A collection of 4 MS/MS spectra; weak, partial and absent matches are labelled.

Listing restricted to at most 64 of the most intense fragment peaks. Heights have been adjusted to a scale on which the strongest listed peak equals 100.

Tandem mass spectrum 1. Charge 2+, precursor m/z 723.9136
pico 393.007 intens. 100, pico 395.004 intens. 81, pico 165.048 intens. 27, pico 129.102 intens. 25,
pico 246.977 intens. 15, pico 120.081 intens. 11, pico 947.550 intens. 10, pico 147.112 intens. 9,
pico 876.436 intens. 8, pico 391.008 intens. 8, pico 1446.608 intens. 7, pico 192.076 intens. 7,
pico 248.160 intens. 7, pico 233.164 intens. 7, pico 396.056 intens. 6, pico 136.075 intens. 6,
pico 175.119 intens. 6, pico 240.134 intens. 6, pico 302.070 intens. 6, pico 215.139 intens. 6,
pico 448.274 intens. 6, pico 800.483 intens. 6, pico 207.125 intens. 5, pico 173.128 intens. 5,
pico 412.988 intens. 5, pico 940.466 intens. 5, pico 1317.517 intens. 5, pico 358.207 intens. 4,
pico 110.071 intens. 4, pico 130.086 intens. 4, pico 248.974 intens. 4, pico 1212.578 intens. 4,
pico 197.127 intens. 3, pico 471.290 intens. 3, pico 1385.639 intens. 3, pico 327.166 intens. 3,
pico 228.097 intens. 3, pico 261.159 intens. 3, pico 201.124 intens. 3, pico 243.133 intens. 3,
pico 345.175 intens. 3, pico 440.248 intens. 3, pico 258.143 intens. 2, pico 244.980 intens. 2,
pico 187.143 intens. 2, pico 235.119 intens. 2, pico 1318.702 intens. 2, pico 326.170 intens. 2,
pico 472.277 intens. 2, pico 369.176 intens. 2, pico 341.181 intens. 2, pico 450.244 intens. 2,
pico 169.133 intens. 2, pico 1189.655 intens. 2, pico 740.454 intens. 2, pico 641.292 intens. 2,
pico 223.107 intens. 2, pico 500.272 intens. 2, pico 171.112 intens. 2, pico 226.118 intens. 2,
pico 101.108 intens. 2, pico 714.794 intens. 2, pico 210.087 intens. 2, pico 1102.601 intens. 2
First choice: KEEIFGPVVTVTK
Posterior probability: 90%
Chemical formula: C67H111N15O20
Theoretical neutral mass: 1445.8130 Da
Order not fixed by the main ion series: E3-I4, G6-V9, T10-V11
What each peak is:
pico 393.007 intens. 100 (unassigned), pico 395.004 intens. 81 (unassigned), pico 165.048 intens. 27 (unassigned), pico 129.102 intens. 25 (y1-H2O),
pico 246.977 intens. 15 (unassigned), pico 120.081 intens. 11 (imm. F), pico 947.550 intens. 10 (y9), pico 147.112 intens. 9 (y1),
pico 876.436 intens. 8 (unassigned), pico 391.008 intens. 8 (unassigned), pico 1446.608 intens. 7 (unassigned), pico 192.076 intens. 7 (unassigned),
pico 248.160 intens. 7 (y2), pico 233.164 intens. 7 (unassigned), pico 396.056 intens. 6 (unassigned), pico 136.075 intens. 6 (unassigned),
pico 175.119 intens. 6 (unassigned), pico 240.134 intens. 6 (b2-H2O), pico 302.070 intens. 6 (unassigned), pico 215.139 intens. 6 (unassigned),
pico 448.274 intens. 6 (y4), pico 800.483 intens. 6 (y8), pico 207.125 intens. 5 (unassigned), pico 173.128 intens. 5 (unassigned),
pico 412.988 intens. 5 (unassigned), pico 940.466 intens. 5 (unassigned), pico 1317.517 intens. 5 (unassigned), pico 358.207 intens. 4 (unassigned),
pico 110.071 intens. 4 (unassigned), pico 130.086 intens. 4 (y1-NH3), pico 248.974 intens. 4 (unassigned), pico 1212.578 intens. 4 (unassigned),
pico 197.127 intens. 3 (unassigned), pico 471.290 intens. 3 (unassigned), pico 1385.639 intens. 3 (unassigned), pico 327.166 intens. 3 (unassigned),
pico 228.097 intens. 3 (unassigned), pico 261.159 intens. 3 (unassigned), pico 201.124 intens. 3 (unassigned), pico 243.133 intens. 3 (unassigned),
pico 345.175 intens. 3 (unassigned), pico 440.248 intens. 3 (unassigned), pico 258.143 intens. 2 (b2), pico 244.980 intens. 2 (unassigned),
pico 187.143 intens. 2 (unassigned), pico 235.119 intens. 2 (unassigned), pico 1318.702 intens. 2 (y12), pico 326.170 intens. 2 (unassigned),
pico 472.277 intens. 2 (a4), pico 369.176 intens. 2 (b3-H2O), pico 341.181 intens. 2 (unassigned), pico 450.244 intens. 2 (unassigned),
pico 169.133 intens. 2 (unassigned), pico 1189.655 intens. 2 (y11), pico 740.454 intens. 2 (unassigned), pico 641.292 intens. 2 (unassigned),
pico 223.107 intens. 2 (unassigned), pico 500.272 intens. 2 (b4), pico 171.112 intens. 2 (unassigned), pico 226.118 intens. 2 (unassigned),
pico 101.108 intens. 2 (a1), pico 714.794 intens. 2 (unassigned), pico 210.087 intens. 2 (unassigned), pico 1102.601 intens. 2 (unassigned)

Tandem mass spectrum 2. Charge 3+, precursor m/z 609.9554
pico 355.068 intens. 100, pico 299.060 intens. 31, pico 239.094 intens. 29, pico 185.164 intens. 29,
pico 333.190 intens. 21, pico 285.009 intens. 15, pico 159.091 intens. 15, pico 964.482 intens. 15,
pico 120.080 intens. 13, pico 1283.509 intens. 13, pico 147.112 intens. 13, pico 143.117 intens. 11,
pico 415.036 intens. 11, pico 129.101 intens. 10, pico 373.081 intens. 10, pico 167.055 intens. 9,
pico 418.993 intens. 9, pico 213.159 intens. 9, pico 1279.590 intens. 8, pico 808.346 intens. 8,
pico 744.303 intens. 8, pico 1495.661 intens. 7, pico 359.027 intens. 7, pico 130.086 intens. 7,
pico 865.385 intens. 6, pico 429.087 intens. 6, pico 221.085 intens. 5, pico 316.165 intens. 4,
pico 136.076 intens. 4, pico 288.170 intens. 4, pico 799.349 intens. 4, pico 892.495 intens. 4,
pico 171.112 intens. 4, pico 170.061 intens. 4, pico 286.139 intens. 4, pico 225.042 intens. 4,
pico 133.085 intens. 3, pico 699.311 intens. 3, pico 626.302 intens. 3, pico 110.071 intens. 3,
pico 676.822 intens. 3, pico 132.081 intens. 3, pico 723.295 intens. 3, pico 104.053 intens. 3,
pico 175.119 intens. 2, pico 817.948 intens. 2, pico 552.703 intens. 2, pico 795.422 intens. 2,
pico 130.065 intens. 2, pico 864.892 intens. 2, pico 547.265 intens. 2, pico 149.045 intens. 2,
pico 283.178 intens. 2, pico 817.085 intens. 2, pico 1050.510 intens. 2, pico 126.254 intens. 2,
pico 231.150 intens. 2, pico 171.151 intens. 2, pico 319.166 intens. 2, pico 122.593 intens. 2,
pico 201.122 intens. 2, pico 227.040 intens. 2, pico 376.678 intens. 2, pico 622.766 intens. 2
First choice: VLGIMALLDEGETDWK, carrying a calcium ion in place of two protons (+37.947 Da) at an undetermined site
Posterior probability: 40%
What each peak is:
pico 355.068 intens. 100 (unassigned), pico 299.060 intens. 31 (unassigned), pico 239.094 intens. 29 (unassigned), pico 185.164 intens. 29 (a2),
pico 333.190 intens. 21 (y2), pico 285.009 intens. 15 (unassigned), pico 159.091 intens. 15 (imm. W), pico 964.482 intens. 15 (b9),
pico 120.080 intens. 13 (unassigned), pico 1283.509 intens. 13 (unassigned), pico 147.112 intens. 13 (y1), pico 143.117 intens. 11 (unassigned),
pico 415.036 intens. 11 (unassigned), pico 129.101 intens. 10 (y1-H2O), pico 373.081 intens. 10 (unassigned), pico 167.055 intens. 9 (unassigned),
pico 418.993 intens. 9 (unassigned), pico 213.159 intens. 9 (b2), pico 1279.590 intens. 8 (b12), pico 808.346 intens. 8 (y14++),
pico 744.303 intens. 8 (unassigned), pico 1495.661 intens. 7 (b14), pico 359.027 intens. 7 (unassigned), pico 130.086 intens. 7 (y1-NH3),
pico 865.385 intens. 6 (unassigned), pico 429.087 intens. 6 (unassigned), pico 221.085 intens. 5 (unassigned), pico 316.165 intens. 4 (y2-NH3),
pico 136.076 intens. 4 (unassigned), pico 288.170 intens. 4 (unassigned), pico 799.349 intens. 4 (y14-H2O++), pico 892.495 intens. 4 (unassigned),
pico 171.112 intens. 4 (unassigned), pico 170.061 intens. 4 (unassigned), pico 286.139 intens. 4 (unassigned), pico 225.042 intens. 4 (unassigned),
pico 133.085 intens. 3 (unassigned), pico 699.311 intens. 3 (unassigned), pico 626.302 intens. 3 (unassigned), pico 110.071 intens. 3 (unassigned),
pico 676.822 intens. 3 (unassigned), pico 132.081 intens. 3 (unassigned), pico 723.295 intens. 3 (y12++), pico 104.053 intens. 3 (imm. M),
pico 175.119 intens. 2 (unassigned), pico 817.948 intens. 2 (unassigned), pico 552.703 intens. 2 (unassigned), pico 795.422 intens. 2 (unassigned),
pico 130.065 intens. 2 (unassigned), pico 864.892 intens. 2 (y15++), pico 547.265 intens. 2 (unassigned), pico 149.045 intens. 2 (unassigned),
pico 283.178 intens. 2 (unassigned), pico 817.085 intens. 2 (unassigned), pico 1050.510 intens. 2 (unassigned), pico 126.254 intens. 2 (unassigned),
pico 231.150 intens. 2 (unassigned), pico 171.151 intens. 2 (unassigned), pico 319.166 intens. 2 (unassigned), pico 122.593 intens. 2 (unassigned),
pico 201.122 intens. 2 (unassigned), pico 227.040 intens. 2 (unassigned), pico 376.678 intens. 2 (unassigned), pico 622.766 intens. 2 (unassigned)

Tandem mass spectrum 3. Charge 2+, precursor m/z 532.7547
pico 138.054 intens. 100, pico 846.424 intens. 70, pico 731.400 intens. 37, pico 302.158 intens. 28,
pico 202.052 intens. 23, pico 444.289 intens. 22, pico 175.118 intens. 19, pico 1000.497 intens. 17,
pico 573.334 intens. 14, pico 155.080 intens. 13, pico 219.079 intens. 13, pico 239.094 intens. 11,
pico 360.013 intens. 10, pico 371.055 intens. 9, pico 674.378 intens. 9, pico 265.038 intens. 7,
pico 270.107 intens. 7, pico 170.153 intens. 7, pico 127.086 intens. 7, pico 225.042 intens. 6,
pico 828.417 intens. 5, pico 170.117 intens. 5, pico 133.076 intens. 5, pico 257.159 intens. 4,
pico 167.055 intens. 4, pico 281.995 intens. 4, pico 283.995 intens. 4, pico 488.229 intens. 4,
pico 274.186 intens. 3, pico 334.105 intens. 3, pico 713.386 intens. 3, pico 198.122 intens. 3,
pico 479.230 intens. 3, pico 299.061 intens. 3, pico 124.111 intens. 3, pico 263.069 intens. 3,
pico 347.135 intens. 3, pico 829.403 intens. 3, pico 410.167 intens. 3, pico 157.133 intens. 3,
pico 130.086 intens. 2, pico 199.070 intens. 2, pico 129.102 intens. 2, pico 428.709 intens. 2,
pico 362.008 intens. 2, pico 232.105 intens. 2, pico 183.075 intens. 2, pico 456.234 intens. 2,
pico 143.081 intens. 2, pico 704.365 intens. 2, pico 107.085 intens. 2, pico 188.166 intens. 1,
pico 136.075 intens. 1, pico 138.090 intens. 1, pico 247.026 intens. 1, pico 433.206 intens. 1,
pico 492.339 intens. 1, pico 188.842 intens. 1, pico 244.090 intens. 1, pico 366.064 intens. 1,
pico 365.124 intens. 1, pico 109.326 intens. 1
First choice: AM[Oxidation]DGTEGLVR
Posterior probability: 99%
Chemical formula: C42H73N13O17S
Theoretical neutral mass: 1063.4968 Da
Order not fixed by the main ion series: A1-M2, G7-L8
What each peak is:
pico 138.054 intens. 100 (unassigned), pico 846.424 intens. 70 (y8), pico 731.400 intens. 37 (y7), pico 302.158 intens. 28 (unassigned),
pico 202.052 intens. 23 (unassigned), pico 444.289 intens. 22 (y4), pico 175.118 intens. 19 (y1), pico 1000.497 intens. 17 (unassigned),
pico 573.334 intens. 14 (y5), pico 155.080 intens. 13 (b2-CH4SO), pico 219.079 intens. 13 (b2), pico 239.094 intens. 11 (unassigned),
pico 360.013 intens. 10 (unassigned), pico 371.055 intens. 9 (unassigned), pico 674.378 intens. 9 (y6), pico 265.038 intens. 7 (unassigned),
pico 270.107 intens. 7 (b3-CH4SO), pico 170.153 intens. 7 (unassigned), pico 127.086 intens. 7 (unassigned), pico 225.042 intens. 6 (unassigned),
pico 828.417 intens. 5 (y8-H2O), pico 170.117 intens. 5 (unassigned), pico 133.076 intens. 5 (unassigned), pico 257.159 intens. 4 (y2-NH3),
pico 167.055 intens. 4 (unassigned), pico 281.995 intens. 4 (unassigned), pico 283.995 intens. 4 (unassigned), pico 488.229 intens. 4 (y9-H2O++),
pico 274.186 intens. 3 (y2), pico 334.105 intens. 3 (b3), pico 713.386 intens. 3 (y7-H2O), pico 198.122 intens. 3 (unassigned),
pico 479.230 intens. 3 (unassigned), pico 299.061 intens. 3 (unassigned), pico 124.111 intens. 3 (unassigned), pico 263.069 intens. 3 (unassigned),
pico 347.135 intens. 3 (unassigned), pico 829.403 intens. 3 (y8-NH3), pico 410.167 intens. 3 (unassigned), pico 157.133 intens. 3 (unassigned),
pico 130.086 intens. 2 (unassigned), pico 199.070 intens. 2 (unassigned), pico 129.102 intens. 2 (unassigned), pico 428.709 intens. 2 (unassigned),
pico 362.008 intens. 2 (unassigned), pico 232.105 intens. 2 (unassigned), pico 183.075 intens. 2 (unassigned), pico 456.234 intens. 2 (unassigned),
pico 143.081 intens. 2 (unassigned), pico 704.365 intens. 2 (unassigned), pico 107.085 intens. 2 (unassigned), pico 188.166 intens. 1 (unassigned),
pico 136.075 intens. 1 (unassigned), pico 138.090 intens. 1 (unassigned), pico 247.026 intens. 1 (unassigned), pico 433.206 intens. 1 (unassigned),
pico 492.339 intens. 1 (unassigned), pico 188.842 intens. 1 (unassigned), pico 244.090 intens. 1 (unassigned), pico 366.064 intens. 1 (unassigned),
pico 365.124 intens. 1 (unassigned), pico 109.326 intens. 1 (unassigned)

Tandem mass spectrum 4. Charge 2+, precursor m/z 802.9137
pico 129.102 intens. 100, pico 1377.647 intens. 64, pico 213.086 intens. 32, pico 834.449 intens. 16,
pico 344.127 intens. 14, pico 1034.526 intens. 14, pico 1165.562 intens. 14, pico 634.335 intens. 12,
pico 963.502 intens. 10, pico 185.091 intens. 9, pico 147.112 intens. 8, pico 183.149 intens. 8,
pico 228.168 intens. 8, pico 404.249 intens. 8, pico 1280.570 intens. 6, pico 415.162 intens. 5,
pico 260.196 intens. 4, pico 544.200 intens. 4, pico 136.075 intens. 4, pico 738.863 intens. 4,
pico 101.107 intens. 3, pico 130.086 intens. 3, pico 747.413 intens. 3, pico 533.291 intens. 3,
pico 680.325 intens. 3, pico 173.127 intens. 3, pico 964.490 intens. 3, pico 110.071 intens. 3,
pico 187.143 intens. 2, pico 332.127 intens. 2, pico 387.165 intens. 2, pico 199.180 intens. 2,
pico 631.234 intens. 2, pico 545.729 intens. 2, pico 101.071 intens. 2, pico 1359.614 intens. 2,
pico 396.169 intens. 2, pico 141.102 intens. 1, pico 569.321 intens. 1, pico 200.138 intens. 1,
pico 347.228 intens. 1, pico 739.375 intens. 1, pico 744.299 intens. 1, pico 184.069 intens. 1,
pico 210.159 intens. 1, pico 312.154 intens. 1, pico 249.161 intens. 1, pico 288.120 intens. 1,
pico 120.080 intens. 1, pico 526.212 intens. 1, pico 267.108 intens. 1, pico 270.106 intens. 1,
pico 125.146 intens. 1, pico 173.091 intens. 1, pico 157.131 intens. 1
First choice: KVPDMAESITEGSLK
Posterior probability: 99%
Chemical formula: C68H117N17O25S
Theoretical neutral mass: 1603.8127 Da
Order not fixed by the main ion series: P3-D4
What each peak is:
pico 129.102 intens. 100 (y1-H2O), pico 1377.647 intens. 64 (y13), pico 213.086 intens. 32 (internal PD), pico 834.449 intens. 16 (y8),
pico 344.127 intens. 14 (internal PDM), pico 1034.526 intens. 14 (y10), pico 1165.562 intens. 14 (y11), pico 634.335 intens. 12 (y6),
pico 963.502 intens. 10 (y9), pico 185.091 intens. 9 (internal PD-CO), pico 147.112 intens. 8 (y1), pico 183.149 intens. 8 (unassigned),
pico 228.168 intens. 8 (b2), pico 404.249 intens. 8 (y4), pico 1280.570 intens. 6 (unassigned), pico 415.162 intens. 5 (internal PDMA),
pico 260.196 intens. 4 (y2), pico 544.200 intens. 4 (internal PDMAE), pico 136.075 intens. 4 (unassigned), pico 738.863 intens. 4 (y14++),
pico 101.107 intens. 3 (a1), pico 130.086 intens. 3 (y1-NH3), pico 747.413 intens. 3 (y7), pico 533.291 intens. 3 (y5),
pico 680.325 intens. 3 (y13-H2O++), pico 173.127 intens. 3 (unassigned), pico 964.490 intens. 3 (unassigned), pico 110.071 intens. 3 (unassigned),
pico 187.143 intens. 2 (unassigned), pico 332.127 intens. 2 (internal MAE), pico 387.165 intens. 2 (unassigned), pico 199.180 intens. 2 (unassigned),
pico 631.234 intens. 2 (internal PDMAES), pico 545.729 intens. 2 (unassigned), pico 101.071 intens. 2 (unassigned), pico 1359.614 intens. 2 (y13-H2O),
pico 396.169 intens. 2 (unassigned), pico 141.102 intens. 1 (unassigned), pico 569.321 intens. 1 (unassigned), pico 200.138 intens. 1 (unassigned),
pico 347.228 intens. 1 (y3), pico 739.375 intens. 1 (unassigned), pico 744.299 intens. 1 (unassigned), pico 184.069 intens. 1 (unassigned),
pico 210.159 intens. 1 (b2-H2O), pico 312.154 intens. 1 (internal VPD), pico 249.161 intens. 1 (unassigned), pico 288.120 intens. 1 (unassigned),
pico 120.080 intens. 1 (unassigned), pico 526.212 intens. 1 (unassigned), pico 267.108 intens. 1 (unassigned), pico 270.106 intens. 1 (unassigned),
pico 125.146 intens. 1 (unassigned), pico 173.091 intens. 1 (unassigned), pico 157.131 intens. 1 (unassigned)

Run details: Organism: Saccharomycopsis capsularis. The study asks whether the conserved tRNA-Leu(CAG) gene of Saccharomycopsis yeasts causes CUG codons to be read as leucine as well as serine, particularly in meiosis and sporulation genes. This dataset holds shotgun proteomics of sporulating Saccharomycopsis capsularis strain CBS 5064 cultures, searched for CUG-site amino acid identity. Digestion enzyme: trypsin. The instrument in this experiment was Q Exactive. Fragment peaks have been charge-reduced to 1+ wherever their charge could be determined.